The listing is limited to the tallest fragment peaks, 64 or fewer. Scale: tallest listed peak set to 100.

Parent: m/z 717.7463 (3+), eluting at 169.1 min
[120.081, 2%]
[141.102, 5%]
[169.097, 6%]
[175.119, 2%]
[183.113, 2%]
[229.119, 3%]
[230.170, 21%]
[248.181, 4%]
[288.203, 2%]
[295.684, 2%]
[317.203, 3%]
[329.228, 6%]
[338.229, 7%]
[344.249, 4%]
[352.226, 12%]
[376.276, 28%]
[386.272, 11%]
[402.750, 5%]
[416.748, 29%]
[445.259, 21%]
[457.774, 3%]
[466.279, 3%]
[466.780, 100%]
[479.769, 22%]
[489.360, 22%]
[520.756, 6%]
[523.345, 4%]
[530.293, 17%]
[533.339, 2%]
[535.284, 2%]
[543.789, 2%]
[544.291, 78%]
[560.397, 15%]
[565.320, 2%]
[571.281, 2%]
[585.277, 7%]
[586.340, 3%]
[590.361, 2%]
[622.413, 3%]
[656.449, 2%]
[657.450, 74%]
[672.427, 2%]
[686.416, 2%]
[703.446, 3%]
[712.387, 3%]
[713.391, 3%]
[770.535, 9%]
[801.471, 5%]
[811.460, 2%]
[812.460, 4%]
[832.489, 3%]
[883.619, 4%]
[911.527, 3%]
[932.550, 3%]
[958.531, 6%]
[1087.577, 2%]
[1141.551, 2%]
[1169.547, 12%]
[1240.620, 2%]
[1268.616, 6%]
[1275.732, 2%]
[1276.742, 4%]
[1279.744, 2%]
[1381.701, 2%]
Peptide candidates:
1) (tmt)-RFGLEGC(triox)EVLIPALK(tmt) | 90%
Chemical formula: C91[13C]8H165N21[15N]2O27S | Calculated mass: 2150.2175 Da | Mass error: -0.2 ppm | Bond coverage: 14 of 14 | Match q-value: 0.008
Peak annotations: 657.450 = y4, 416.748 = b5++, 376.276 = y1, 489.360 = y2, 230.170 = tag ion, 445.259 = b6++, 560.397 = y3, 1169.547 = b8, 352.226 = b4++, 386.272 = b1, 770.535 = y5, 585.277 = b8++, 169.097 = int PA, 520.756 = b7++, 1268.616 = b9, 329.228 = y4++, 141.102 = int PA-CO, 883.619 = y6, 703.446 = b4, 832.489 = b5, 229.119 = int EV, 295.684 = b3++, 120.081 = imm. F, 1381.701 = b10, 1141.551 = a8, 1240.620 = a9, 590.361 = b3, 533.339 = b2, 686.416 = b4-NH3

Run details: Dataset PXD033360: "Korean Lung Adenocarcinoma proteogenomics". This sample is of Homo sapiens origin. Protease: trypsin. The spectra come from Q Exactive, and fragmentation was by HCD.